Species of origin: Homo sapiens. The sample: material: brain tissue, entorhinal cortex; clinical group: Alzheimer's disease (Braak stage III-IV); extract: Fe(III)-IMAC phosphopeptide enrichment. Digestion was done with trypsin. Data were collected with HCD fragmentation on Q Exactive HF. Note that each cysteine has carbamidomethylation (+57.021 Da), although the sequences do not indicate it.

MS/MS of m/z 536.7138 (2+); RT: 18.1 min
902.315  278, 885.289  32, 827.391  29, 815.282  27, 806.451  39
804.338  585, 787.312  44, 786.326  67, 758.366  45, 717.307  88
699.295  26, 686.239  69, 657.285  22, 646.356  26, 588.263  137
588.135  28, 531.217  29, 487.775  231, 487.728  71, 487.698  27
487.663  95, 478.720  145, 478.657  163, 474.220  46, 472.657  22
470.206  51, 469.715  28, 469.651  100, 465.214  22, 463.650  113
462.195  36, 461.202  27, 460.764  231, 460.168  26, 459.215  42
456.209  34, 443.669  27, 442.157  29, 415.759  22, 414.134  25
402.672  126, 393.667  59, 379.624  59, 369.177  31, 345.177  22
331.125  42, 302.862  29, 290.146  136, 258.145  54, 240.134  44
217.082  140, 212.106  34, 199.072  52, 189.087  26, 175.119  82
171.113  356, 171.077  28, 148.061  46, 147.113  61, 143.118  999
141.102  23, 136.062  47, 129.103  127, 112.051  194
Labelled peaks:
148.061,y1+
686.239,y5+
815.282,y6+
902.315,y7+
171.113,b2+
258.145,b3+
758.366,b7+
217.082,y2-H3PO4+
331.125,y3-H3PO4+
460.168,y4-H3PO4+
588.263,y5-H3PO4+
717.307,y6-H3PO4+
804.338,y7-H3PO4+
885.289,y7-NH3+
402.672,y7-H3PO4++
459.215,y8-H3PO4++
240.134,b3-H2O+
369.177,b4-H2O+
827.391,b8-H3PO4+
143.118,a2+
487.728,precursor-H3PO4++
345.177,internal SEK
474.220,internal SEKE
Putative IDs:
#1 GLSEKENS(ph)E, very high
Modifications: phosphorylation on S8
Theoretical neutral mass: 1071.4121 Da
Precursor error: +0.8 ppm
Bond coverage: 5 of 8
From protein: Synaptotagmin-3 (SYT3, Q9BQG1)
Protein positions: 582-590
Protein's organism: Homo sapiens
Residues the ladder does not order: G1-L2, K5-N7